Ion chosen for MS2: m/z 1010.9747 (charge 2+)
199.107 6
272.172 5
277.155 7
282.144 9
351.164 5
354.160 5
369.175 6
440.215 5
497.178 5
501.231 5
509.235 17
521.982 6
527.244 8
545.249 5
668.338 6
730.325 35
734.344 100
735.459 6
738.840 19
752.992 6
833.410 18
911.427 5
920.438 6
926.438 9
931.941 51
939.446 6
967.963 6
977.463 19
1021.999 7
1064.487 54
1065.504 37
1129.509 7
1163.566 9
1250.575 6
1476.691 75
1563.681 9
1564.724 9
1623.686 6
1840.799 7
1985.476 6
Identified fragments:
734.34,y(8)
833.41,y(9) +V
920.44,y(10) +S
977.46,y(11) +G
1064.49,y(12) +S
1163.57,y(13) +V
1250.58,y(14) +S
1476.69,y(16) +PE
738.84,y(16)^2
931.94,y(20)^2
545.25,b(6)
730.33,y(16)-NH3^2
440.22,b(5)-H2O
527.24,b(6)-H2O
939.45,b(10)-H2O
199.11,internal PT
ID: SAPTTSPESVSGSVPSSGSSGR (prob. 0.90)
Modified residues: none; Explained intensity: 68%; Observed mass: 2019.935 Da

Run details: This one is from Homo sapiens. Sample details: method: Q Exactive, LC-MS/MS. Fragmentation | HCD.